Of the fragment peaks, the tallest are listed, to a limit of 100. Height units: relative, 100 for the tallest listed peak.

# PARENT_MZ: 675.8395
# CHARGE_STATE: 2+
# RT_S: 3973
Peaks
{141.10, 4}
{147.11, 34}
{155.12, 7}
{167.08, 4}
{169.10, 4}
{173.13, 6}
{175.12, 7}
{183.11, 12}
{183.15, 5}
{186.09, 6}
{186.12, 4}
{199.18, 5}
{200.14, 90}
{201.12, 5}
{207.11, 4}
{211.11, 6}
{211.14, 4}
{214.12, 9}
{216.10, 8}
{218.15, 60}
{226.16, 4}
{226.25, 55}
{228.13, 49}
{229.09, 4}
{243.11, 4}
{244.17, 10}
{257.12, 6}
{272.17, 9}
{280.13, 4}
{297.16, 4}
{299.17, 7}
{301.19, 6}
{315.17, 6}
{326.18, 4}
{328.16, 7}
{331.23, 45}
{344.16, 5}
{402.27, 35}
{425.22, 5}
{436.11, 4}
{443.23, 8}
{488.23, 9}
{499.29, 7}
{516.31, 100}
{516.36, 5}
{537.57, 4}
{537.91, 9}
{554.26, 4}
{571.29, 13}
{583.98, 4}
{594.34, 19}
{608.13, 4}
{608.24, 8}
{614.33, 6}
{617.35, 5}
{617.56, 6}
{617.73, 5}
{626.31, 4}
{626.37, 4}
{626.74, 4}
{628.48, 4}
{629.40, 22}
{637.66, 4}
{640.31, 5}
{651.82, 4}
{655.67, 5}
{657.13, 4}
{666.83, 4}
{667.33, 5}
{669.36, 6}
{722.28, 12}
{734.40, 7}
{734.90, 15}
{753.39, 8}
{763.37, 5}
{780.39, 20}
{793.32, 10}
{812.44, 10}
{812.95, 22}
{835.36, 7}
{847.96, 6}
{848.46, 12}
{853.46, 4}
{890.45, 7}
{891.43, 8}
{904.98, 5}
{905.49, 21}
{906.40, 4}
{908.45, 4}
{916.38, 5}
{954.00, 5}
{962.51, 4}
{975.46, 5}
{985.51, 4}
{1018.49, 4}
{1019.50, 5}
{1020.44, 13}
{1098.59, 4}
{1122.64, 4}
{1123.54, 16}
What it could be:
1) NLSQQC[+47.9847]LNALAK | fairly confident, 90%
Molecular formula: C54H95N17O21S; Calculated monoisotopic mass: 1349.6609 Da; Mass error: +2.6 ppm; Residues the ladder does not order: N1-L2
Peak labels: 147.11 is y1 +K, 218.15 is y2 +A, 331.23 is y3 +L, 402.27 is y4 +A, 516.31 is y5 +N, 629.40 is y6 +L, 780.39 is y7 +C[+47.9847], 908.45 is y8 +Q, 1123.54 is y10 +SQ, 228.13 is b2 +NL, 315.17 is b3 +S, 443.23 is b4 +Q, 571.29 is b5 +Q, 722.28 is b6 +C[+47.9847], 835.36 is b7 +L, 1020.44 is b9 +NA, 201.12 is y2-NH3, 499.29 is y5-NH3, 891.43 is y8-NH3, 211.11 is b2-NH3, 297.16 is b3-H2O, 425.22 is b4-H2O, 554.26 is b5-NH3, 200.14 is a2, 666.83 is precursor-H2O++, 186.09 is internal NA, 216.10 is internal SQ, 257.12 is internal QQ, 299.17 is internal LNA, 344.16 is internal SQQ, 667.33 is precursor-H2O++ iso1

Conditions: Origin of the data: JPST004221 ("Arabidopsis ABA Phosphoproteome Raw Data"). In terms of species, the sample is from Arabidopsis thaliana. Proteolytic enzyme: trypsin. Recorded with HCD fragmentation (instrument: Q Exactive).